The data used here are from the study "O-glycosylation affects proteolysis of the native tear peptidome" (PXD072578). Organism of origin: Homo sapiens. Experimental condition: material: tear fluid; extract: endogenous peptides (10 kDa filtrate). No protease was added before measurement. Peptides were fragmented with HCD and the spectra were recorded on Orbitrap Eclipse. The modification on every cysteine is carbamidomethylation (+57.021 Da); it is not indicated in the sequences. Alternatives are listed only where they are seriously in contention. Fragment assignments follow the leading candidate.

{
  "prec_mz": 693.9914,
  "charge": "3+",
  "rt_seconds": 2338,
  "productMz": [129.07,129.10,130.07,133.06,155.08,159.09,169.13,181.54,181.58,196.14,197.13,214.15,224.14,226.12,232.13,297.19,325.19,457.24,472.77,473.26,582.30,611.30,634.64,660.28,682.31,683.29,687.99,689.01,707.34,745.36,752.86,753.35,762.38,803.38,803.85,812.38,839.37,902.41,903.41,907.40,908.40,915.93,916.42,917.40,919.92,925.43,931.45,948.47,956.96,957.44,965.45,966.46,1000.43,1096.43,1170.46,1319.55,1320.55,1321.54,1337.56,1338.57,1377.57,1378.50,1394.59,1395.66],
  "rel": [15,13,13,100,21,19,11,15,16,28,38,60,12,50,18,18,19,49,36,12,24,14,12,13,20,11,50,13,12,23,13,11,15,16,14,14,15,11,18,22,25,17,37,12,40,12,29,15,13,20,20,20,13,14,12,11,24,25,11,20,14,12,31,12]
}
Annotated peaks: 133.06 -> y1, 232.13 -> y2, 457.24 -> y5, 919.92 -> y16++, 762.38 -> b6, 948.47 -> b7, 1337.56 -> b10, 1394.59 -> b11, 812.38 -> b13++, 224.14 -> b2-H2O, 582.30 -> b5-NH3, 745.36 -> b6-NH3, 931.45 -> b7-NH3, 1319.55 -> b10-H2O, 1320.55 -> b10-NH3, 660.28 -> b10-H2O++, 1377.57 -> b11-NH3, 803.38 -> b13-H2O++, 803.85 -> b13-NH3++, 915.93 -> b16-H2O++, 916.42 -> b16-NH3++, 965.45 -> b17-H2O++, 214.15 -> a2, 687.99 -> precursor-H2O+++, 129.07 -> internal-GA, 155.08 -> internal-PG, 226.12 -> internal-PGA, 325.19 -> internal-PGAV, 159.09 -> imm. W
Suggested sequence: QINSRYWCNDGKTPGAVN - good, 90%
Modified residues: only the fixed ones
Formula: C88H134N28O29S
Explained intensity: 57%
Bond coverage: 8 of 17